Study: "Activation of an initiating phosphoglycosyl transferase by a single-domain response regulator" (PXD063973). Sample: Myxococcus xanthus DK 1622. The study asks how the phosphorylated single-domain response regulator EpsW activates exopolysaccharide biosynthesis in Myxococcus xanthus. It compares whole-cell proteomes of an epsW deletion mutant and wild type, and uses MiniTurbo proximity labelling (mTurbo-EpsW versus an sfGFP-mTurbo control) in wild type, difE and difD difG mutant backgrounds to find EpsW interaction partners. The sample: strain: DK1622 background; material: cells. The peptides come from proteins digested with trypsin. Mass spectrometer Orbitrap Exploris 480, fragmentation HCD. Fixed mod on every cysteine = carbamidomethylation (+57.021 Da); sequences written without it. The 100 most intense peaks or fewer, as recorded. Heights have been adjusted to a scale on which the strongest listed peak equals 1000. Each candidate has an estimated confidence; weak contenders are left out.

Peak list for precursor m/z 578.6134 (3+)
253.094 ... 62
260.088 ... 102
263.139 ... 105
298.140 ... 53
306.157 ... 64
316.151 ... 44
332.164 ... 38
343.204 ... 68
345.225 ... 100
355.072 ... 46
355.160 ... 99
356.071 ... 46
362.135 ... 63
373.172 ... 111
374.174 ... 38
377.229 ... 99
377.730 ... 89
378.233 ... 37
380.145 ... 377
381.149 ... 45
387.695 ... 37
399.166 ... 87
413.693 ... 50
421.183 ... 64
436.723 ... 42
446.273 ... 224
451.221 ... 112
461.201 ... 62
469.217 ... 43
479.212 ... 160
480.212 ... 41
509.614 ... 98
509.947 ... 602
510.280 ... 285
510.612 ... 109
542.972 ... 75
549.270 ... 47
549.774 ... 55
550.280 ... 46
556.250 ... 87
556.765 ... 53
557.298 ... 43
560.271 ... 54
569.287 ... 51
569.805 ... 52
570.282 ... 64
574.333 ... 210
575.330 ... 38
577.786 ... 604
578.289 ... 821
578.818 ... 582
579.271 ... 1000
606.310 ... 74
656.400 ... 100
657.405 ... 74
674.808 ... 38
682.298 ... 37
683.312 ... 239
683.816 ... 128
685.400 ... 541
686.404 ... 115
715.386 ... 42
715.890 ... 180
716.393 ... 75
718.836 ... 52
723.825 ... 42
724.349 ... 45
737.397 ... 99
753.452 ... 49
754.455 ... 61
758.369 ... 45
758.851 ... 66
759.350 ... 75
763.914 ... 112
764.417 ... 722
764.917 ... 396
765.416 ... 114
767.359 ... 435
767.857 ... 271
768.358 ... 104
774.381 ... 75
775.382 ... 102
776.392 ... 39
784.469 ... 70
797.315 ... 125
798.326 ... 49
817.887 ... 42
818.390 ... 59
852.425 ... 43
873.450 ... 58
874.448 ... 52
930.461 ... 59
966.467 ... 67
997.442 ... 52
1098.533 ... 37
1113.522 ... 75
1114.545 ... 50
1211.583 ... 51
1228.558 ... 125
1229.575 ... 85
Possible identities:
#1 VTPAHDFNDYQTGLR - near certain, 99%
Calculated monoisotopic mass: 1732.8169 Da; Share of listed intensity explained: 20%; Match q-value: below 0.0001; Protein: Valine--tRNA ligase (valS, Q1D3Z2); Position in protein: 279-293; Protein's organism: Myxococcus xanthus; Order not fixed by the main ion series: D6-F7, L14-R15
Peak labels: 345.225 is y3 | 446.273 is y4 | 574.333 is y5 | 737.397 is y6 | 852.425 is y7 | 966.467 is y8 | 1228.558 is y10 | 683.312 is y11²⁺ | 718.836 is y12²⁺ | 767.359 is y13²⁺ | 817.887 is y14²⁺ | 997.442 is b9 | 723.825 is b13²⁺ | 674.808 is y11-NH3²⁺ | 758.851 is y13-NH3²⁺ | 306.157 is int. PAH | 421.183 is int. PAHD | 682.298 is int. PAHDFN | 683.816 is y11²⁺ isotope | 759.350 is y13-NH3²⁺ isotope | 767.857 is y13²⁺ isotope | 768.358 is y13²⁺ 2nd isotope | 818.390 is y14²⁺ isotope